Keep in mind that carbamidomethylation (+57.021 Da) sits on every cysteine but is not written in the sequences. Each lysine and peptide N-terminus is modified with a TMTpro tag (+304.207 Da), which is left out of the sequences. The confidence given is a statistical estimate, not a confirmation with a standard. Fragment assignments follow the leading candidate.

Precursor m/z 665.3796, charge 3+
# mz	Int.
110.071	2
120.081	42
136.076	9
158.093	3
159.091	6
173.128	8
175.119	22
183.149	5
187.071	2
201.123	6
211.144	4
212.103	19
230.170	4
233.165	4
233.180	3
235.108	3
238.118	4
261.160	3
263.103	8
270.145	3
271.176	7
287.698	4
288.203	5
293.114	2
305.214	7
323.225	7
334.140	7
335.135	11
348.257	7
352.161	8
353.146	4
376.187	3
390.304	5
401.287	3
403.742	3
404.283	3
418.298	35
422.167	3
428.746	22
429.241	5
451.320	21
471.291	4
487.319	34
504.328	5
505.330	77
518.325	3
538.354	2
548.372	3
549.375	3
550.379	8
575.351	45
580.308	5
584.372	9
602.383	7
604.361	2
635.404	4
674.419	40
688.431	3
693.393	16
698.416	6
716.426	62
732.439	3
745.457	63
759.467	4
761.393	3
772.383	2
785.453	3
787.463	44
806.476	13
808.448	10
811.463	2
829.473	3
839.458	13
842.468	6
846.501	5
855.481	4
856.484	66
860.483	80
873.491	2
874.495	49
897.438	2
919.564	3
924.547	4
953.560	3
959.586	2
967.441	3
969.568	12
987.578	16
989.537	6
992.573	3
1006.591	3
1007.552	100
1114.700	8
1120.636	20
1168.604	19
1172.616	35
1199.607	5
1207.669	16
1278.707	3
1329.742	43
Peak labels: 175.119 is y1; 288.203 is y2; 401.287 is y3; 575.351 is y5; 674.419 is y6; 745.457 is y7; 860.483 is y8; 1007.552 is y9; 1120.636 is y10; 1207.669 is y11; 1278.707 is y12; 418.298 is b1; 505.330 is b2; 602.383 is b3; 716.426 is b4; 787.463 is b5; 874.495 is b6; 987.578 is b7; 158.093 is y1-NH3; 271.176 is y2-NH3; 471.291 is y4-NH3; 842.468 is y8-H2O; 989.537 is y9-H2O; 487.319 is b2-H2O; 584.372 is b3-H2O; 698.416 is b4-H2O; 856.484 is b6-H2O; 969.568 is b7-H2O; 390.304 is a1; 688.431 is a4; 759.467 is a5; 846.501 is a6; 959.586 is a7; 173.128 is internal SL-CO; 187.071 is internal DA; 201.123 is internal SL; 212.103 is internal PN; 233.165 is internal LF-CO; 235.108 is internal FD-CO; 261.160 is internal LF; 263.103 is internal FD; 334.140 is internal FDA; 376.187 is internal LFD; 120.081 is immonium F; 305.214 is whole tag
Candidate: ISPNASLFDAVSSLIR, 0.99
Formula: C83[13C]7H149N21[15N]2O27; Theoretical neutral mass: 1993.1169 Da; Matched intensity: 72%; Backbone bonds with an ion: 14 of 15; Species: Rattus norvegicus; Observed mass: 1993.117 Da; Peptide ends: one end was not made by the enzyme; Order taken from the database: none

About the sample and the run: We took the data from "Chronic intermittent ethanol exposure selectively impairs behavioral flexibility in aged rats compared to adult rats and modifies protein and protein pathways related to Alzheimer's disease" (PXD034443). Derived from Rattus norvegicus. The sample: material: hippocampus; time: aged (70 weeks old at start); tmt mix: ethanol gavage and water gavage rats; fraction: 22. The protease used was trypsin. The data come from Q Exactive HF.